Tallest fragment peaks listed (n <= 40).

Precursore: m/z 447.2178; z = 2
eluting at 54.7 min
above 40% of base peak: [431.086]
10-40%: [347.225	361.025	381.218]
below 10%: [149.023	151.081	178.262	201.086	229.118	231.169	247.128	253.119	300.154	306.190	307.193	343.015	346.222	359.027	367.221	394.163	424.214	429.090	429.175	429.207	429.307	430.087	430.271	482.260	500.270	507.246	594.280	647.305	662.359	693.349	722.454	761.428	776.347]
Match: AEVSLM(ox)EV, firm, 99%
Modified residues: oxidation on M6
Formula: C37H64N8O15S
Precursor mass error: -0.2 ppm
Matched intensity: 17%
Backbone bonds with an ion: 6 of 7
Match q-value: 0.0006
Protein match: FACT complex subunit SSRP1 (SSRP1, Q08945)
Protein positions: 156-163
Protein's organism: Homo sapiens
Residues the ladder does not order: A1-E2
Peak annotations: b2 at 201.086; y2-H2O at 229.118; y2 at 247.128; b3 at 300.154; y3 at 394.163; b5-H2O at 482.260; b5 at 500.270; y4 at 507.246; y5 at 594.280; b6 at 647.305; y6 at 693.349; b7 at 776.347

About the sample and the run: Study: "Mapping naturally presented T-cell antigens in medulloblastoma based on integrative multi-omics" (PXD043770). Species sampled: Homo sapiens. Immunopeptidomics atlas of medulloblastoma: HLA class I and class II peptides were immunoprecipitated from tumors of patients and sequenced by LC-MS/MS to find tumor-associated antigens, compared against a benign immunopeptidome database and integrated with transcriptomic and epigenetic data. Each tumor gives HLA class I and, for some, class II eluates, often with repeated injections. Conditions of this sample: material: brain tumor tissue; clinical group: medulloblastoma; extract: HLA class I immunoprecipitation (W6/32). These are peptides measured without any protease digest. The spectra come from Orbitrap Fusion Lumos, and fragmentation was by CID.